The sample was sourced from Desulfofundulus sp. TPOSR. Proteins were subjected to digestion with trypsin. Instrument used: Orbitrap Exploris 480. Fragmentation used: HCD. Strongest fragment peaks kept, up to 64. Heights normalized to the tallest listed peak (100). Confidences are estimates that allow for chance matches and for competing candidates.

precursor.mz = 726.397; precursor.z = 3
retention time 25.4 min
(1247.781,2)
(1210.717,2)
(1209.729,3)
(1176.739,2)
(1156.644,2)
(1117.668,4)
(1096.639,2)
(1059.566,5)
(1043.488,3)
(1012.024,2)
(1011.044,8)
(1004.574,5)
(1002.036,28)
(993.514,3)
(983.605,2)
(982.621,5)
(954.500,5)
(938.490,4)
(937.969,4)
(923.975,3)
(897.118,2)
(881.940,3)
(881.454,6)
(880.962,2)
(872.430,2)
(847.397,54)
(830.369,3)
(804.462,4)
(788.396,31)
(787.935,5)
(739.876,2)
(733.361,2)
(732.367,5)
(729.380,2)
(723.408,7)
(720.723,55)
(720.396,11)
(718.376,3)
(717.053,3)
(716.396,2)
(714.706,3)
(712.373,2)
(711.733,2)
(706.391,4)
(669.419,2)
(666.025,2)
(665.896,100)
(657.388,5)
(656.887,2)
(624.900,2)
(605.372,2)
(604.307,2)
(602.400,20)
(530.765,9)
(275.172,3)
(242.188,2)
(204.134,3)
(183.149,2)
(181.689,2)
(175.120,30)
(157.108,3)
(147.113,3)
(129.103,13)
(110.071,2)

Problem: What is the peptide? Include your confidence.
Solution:
1) RIFGEEDGRISLSDVSIKR | 0.99

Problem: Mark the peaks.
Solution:
mz,ion
157.108,y1-H2O
175.120,y1
242.188,IK internal
530.765,b9++
602.400,y5
656.887,y12-H2O++
657.388,y12-NH3++
665.896,y12++
720.396,parent-H2O+++
720.723,parent-NH3+++
723.408,y13++
732.367,b6
787.935,y14++
788.396,b14++
804.462,y7
830.369,b7-NH3
847.397,b7
872.430,b16-H2O++
880.962,y16++
881.454,b16++
954.500,y17++
993.514,b18-NH3++
1002.036,b18++
1004.574,y9
1011.044,y18++
1043.488,b9-NH3
1117.668,y10

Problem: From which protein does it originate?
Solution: CRISPR-associated protein, Csh2 family (SAMN02745219_03416, A0A1M6MEL9, Desulfofundulus thermosubterraneus), residues 31 to 49.

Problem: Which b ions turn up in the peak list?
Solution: b6, b7, b9, b14, b16 and b18.

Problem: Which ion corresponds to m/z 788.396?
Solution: m/z 788.396: b14++, the first 14 residues (RIFGEEDGRISLSD), charge 2+.